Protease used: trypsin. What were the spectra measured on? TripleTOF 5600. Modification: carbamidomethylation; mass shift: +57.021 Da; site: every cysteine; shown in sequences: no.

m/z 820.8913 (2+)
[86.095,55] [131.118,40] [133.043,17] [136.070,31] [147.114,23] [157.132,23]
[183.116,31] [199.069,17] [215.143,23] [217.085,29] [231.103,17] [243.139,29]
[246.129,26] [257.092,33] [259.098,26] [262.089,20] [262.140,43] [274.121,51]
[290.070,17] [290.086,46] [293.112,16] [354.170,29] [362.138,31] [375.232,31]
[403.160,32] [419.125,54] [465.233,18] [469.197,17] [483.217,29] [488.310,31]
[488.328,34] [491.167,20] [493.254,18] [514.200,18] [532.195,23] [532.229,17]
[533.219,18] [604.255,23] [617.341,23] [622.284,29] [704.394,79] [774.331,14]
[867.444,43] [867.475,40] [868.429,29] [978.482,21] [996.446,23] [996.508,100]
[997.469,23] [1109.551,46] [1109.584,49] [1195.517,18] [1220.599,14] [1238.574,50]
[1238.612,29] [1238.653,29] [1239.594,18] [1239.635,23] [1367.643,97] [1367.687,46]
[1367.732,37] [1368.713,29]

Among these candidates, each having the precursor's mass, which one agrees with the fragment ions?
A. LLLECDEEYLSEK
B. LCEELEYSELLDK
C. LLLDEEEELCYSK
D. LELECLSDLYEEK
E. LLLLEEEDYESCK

The answer is LCEELEYSELLDK, option B. The b and y ion matches total 1 for A, 13 for B, 1 for C, 3 for D and 1 for E.

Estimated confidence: almost certain
Peaks accounted for: 86.095 -> L/I immonium, 133.043 -> C(cam) immonium, 147.114 -> y1, 246.129 -> a2, 262.140 -> y2, 274.121 -> b2, 403.160 -> b3, 419.125 -> internal CEE, 488.310 -> y4, 514.200 -> b4-H2O, 617.341 -> y5, 704.394 -> y6, 774.331 -> b6, 867.444 -> y7, 978.482 -> y8-H2O, 996.508 -> y8, 1109.584 -> y9, 1220.599 -> y10-H2O, 1238.612 -> y10, 1367.643 -> y11